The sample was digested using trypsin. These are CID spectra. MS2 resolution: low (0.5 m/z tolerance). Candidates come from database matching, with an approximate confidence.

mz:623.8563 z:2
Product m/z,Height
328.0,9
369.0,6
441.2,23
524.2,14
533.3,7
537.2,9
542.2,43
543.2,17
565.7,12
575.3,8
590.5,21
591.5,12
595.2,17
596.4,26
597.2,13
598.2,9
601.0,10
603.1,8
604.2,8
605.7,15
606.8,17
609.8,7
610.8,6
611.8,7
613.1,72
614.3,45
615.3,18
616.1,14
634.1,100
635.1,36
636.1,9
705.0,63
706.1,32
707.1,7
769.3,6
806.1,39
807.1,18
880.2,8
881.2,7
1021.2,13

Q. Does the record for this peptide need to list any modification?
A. No modification to report.

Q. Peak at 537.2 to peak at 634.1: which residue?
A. The gap comes to 96.9. The residue that fits is proline (P), residue mass 97.1.

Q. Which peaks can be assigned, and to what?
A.
y_5 537.2
y_6 634.1
y_7 705.0
y_8 806.1
b_3 328.0
b_4 441.2
b_5 542.2
b_6 613.1
b_9 880.2
b_5-18 524.2
b_6-18 595.2
b_5 iso1 543.2
y_6 iso1 635.1
y_7 iso1 706.1
y_8 iso1 807.1

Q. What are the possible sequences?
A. TLLITAPGLGQY
Match confidence: 99%